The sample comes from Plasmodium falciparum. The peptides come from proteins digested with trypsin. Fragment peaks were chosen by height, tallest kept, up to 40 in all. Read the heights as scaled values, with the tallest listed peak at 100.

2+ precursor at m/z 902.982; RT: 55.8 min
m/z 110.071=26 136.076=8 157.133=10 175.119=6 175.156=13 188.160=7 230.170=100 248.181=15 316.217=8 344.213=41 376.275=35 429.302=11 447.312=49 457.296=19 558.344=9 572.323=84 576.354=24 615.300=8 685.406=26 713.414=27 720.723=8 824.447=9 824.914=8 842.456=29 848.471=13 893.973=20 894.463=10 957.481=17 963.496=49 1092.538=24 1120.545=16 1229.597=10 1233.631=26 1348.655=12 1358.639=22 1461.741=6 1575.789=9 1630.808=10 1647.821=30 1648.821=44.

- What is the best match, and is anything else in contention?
  (tmt)-NLDLYDEHEAK(tmt) - 0.99

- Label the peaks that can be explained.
  110.07 -> imm. H, 136.08 -> imm. Y, 230.17 -> intact tag, 316.22 -> a1, 344.21 -> b1, 376.28 -> y1, 429.30 -> a2, 447.31 -> y2, 457.30 -> b2, 558.34 -> y3-H2O, 572.32 -> b3, 576.35 -> y3, 615.30 -> b8(2+), 685.41 -> b4, 713.41 -> y4, 824.45 -> y5-H2O, 842.46 -> y5, 848.47 -> b5, 893.97 -> parent-H2O(2+), 894.46 -> parent-NH3(2+), 957.48 -> y6, 963.50 -> b6, 1092.54 -> b7, 1120.55 -> y7, 1229.60 -> b8, 1233.63 -> y8, 1348.66 -> y9, 1358.64 -> b9, 1461.74 -> y10

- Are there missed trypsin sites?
  No, none.